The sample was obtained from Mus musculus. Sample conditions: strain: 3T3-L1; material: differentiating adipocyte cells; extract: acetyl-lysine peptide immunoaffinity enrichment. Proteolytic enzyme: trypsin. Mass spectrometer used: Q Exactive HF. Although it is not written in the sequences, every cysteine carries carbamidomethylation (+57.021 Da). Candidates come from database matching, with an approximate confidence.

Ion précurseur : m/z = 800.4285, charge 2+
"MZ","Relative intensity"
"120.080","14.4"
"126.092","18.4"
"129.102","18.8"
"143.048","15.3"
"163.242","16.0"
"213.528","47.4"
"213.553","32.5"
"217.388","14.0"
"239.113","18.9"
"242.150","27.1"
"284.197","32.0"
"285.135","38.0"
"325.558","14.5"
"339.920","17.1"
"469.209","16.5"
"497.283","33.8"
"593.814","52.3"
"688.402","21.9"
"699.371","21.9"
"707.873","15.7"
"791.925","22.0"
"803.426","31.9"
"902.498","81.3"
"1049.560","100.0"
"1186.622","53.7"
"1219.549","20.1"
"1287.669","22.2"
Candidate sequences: {"AGIATHFVDSEK(prop)LR": "80%"}
Observed mass: 1598.842 Da
What each peak is: 120.080 = F immonium, 239.113 = TH internal, 242.150 = b3, 285.135 = HF internal, 593.814 = y9++, 688.402 = y5, 803.426 = y6, 902.498 = y7, 1049.560 = y8, 1186.622 = y9, 1287.669 = y10